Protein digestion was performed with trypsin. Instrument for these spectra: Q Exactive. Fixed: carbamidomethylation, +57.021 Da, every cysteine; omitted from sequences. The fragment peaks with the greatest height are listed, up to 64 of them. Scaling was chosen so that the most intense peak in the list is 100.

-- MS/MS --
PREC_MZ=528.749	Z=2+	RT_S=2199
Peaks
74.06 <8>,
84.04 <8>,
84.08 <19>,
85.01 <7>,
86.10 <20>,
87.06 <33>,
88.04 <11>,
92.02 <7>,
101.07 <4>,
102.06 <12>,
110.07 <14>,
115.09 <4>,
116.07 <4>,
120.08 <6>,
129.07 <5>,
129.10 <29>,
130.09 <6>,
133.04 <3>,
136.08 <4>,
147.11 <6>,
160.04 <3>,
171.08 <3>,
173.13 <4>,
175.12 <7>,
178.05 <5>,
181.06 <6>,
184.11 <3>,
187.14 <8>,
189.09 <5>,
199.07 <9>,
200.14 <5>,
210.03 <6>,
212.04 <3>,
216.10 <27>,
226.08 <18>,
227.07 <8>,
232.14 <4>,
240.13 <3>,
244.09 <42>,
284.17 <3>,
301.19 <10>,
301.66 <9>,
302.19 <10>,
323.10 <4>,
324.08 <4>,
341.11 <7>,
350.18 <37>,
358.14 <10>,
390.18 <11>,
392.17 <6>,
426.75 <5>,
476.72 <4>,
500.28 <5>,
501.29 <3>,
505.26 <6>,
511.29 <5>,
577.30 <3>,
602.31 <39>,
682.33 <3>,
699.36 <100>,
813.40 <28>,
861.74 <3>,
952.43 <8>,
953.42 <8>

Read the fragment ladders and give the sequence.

Neutral mass 1055.483 Da (precursor m/z 528.749, 2+).

y series, read from the C-terminus, starting from water plus a proton (19.018):
y1 175.12: +156.10 = R
y2 232.14: +57.02 = G
y3 392.17: +160.03 = C(+57.02)
y4 505.26: +113.09 = L/I
y5 602.31: +97.05 = P
y6 699.36: +97.05 = P
y7 813.40: +114.04 = N
Gap between the last y ion and the whole peptide (MH+): 243.09 = perhaps D + Q, or E + N, or G + W (order unknown)

b ions read from the N-terminal end; the starting point is a proton (1.007):
b2 244.09: +243.08 = perhaps D + Q, or E + N, or G + W (order unknown)
b3 358.14: +114.05 = N

That gives [243.08 Da]NPPLCGR; these steps do not settle the rest. L stands for leucine or isoleucine, which have the same mass.

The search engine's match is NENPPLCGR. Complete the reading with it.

The gap of 243.08 is NE, calculated 243.086.
Total: 1055.482 Da calculated, 1055.483 Da from the precursor.

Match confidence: very high
Ion assignments:
- immonium E-H2O, 84.04
- immonium L/I, 86.10
- a1+, 87.06
- immonium E, 102.06
- immonium C(cam), 133.04
- y1+, 175.12
- a2+, 216.10
- b2-H2O+, 226.08
- b2-NH3+, 227.07
- y2+, 232.14
- b2+, 244.09
- y5++, 301.66
- b3-NH3+, 341.11
- y6++, 350.18
- b3+, 358.14
- y3+, 392.17
- y4+, 505.26
- y5+, 602.31
- y6+, 699.36
- y7+, 813.40